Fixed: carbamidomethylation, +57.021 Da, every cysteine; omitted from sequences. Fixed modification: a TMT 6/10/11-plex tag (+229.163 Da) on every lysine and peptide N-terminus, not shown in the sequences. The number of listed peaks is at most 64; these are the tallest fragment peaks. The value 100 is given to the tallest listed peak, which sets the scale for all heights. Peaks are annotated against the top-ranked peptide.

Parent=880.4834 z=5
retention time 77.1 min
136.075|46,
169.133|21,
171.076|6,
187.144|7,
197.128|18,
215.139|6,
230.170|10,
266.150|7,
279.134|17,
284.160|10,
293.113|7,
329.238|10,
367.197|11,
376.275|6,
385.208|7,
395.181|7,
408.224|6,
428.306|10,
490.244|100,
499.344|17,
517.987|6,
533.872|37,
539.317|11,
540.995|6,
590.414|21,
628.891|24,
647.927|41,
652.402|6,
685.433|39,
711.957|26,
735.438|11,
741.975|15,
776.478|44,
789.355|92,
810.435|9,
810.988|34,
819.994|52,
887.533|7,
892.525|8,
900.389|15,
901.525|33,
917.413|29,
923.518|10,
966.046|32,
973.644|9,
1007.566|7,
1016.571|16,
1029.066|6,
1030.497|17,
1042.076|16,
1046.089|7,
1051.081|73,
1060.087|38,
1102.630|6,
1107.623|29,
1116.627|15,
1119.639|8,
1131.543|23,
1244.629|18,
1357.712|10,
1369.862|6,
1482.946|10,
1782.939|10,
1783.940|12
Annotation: y4 490.244 | y7 +PSD 789.355 | y7 2+ 395.181 | y8 +Q 917.413 | y9 +I 1030.497 | y10 +T 1131.543 | y11 +L 1244.629 | y12 +L 1357.712 | y17 1782.939 | b1 +V 329.238 | b2 +V 428.306 | b3 +A 499.344 | b6 2+ +PLK 533.872 | b7 2+ +L 590.414 | b8 2+ +D 647.927 | b9 2+ +Q 711.957 | b10 2+ +E 776.478 | b11 2+ +S 819.994 | b12 2+ +Y 901.525 | b13 2+ +E 966.046 | b14 2+ +T 1016.571 | b15 2+ +S 1060.087 | b16 2+ +I 1116.627 | y8-NH3 900.389 | b11-H2O 2+ 810.988 | b12-H2O 2+ 892.525 | b14-H2O 2+ 1007.566 | b15-H2O 2+ 1051.081 | b16-H2O 2+ 1107.623 | internal-PV-CO 169.133 | internal-LT-CO 187.144 | internal-PV 197.128 | internal-LT 215.139 | internal-PVS-H2O 266.150 | internal-PVS 284.160 | internal-YE 293.113 | internal-PVST 385.208 | internal-PAGSLL 539.317 | immonium Y 136.075 | intact tag 230.170 | y17 iso1 1783.940
Potential peptides:
* VVAPLKLDQESYETSIPVSTPAGSLLLTIQPSDPMSR (confident, 99%)
Calculated mass: 4397.3809 Da
Backbone bonds with an ion: 22 of 36
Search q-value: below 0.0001
Residues whose order the peaks leave open: P4-K6, P17-T20, P21-L25, P31-D33, P34-R37

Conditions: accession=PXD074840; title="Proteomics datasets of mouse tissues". Source organism: Mus musculus. Digest: trypsin. Acquisition: HCD on Orbitrap Exploris 240.